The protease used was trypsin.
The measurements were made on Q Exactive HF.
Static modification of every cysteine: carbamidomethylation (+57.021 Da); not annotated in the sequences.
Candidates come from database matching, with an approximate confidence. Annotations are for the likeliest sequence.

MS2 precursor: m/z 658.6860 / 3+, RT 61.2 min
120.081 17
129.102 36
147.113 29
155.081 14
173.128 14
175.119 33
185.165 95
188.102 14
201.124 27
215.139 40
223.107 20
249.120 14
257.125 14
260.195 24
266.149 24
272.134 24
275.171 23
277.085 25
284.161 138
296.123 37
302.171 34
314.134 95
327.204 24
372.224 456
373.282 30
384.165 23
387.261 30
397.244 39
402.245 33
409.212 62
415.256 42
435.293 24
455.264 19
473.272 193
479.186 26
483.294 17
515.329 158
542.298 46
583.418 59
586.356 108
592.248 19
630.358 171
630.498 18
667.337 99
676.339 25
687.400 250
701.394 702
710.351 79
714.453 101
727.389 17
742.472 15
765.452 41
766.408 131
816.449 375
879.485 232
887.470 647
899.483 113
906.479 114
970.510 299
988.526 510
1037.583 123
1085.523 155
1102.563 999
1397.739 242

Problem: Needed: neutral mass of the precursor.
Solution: The value is 1973.036 Da, the product of (m/z − 1.00728) and 3.

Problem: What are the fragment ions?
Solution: 147.113 is y1, 275.171 is y3, 372.224 is y4, 473.272 is y5, 586.356 is y6, 687.400 is y7, 816.449 is y8, 887.470 is y17++, 201.124 is b2, 302.171 is b3, 415.256 is b4, 129.102 is y1-H2O, 455.264 is y5-H2O, 899.483 is y9-CH4SO, 284.161 is b3-H2O, 397.244 is b4-H2O, 173.128 is a2, 387.261 is a4, 296.123 is internal-PDT-H2O, 314.134 is internal-PDT

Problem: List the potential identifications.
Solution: LSTIVPDTLAM(+15.99)ETLTPGAK
Reliability: 0.99
Probable second peptide in the scan: VLNTWADIINR, charge 2, m/z 657.86; its peaks: 175.119 is y1, 327.204 is b3, 402.245 is y3, 515.329 is y4, 630.358 is y5, 701.394 is y6, 988.526 is y8, 1102.563 is y9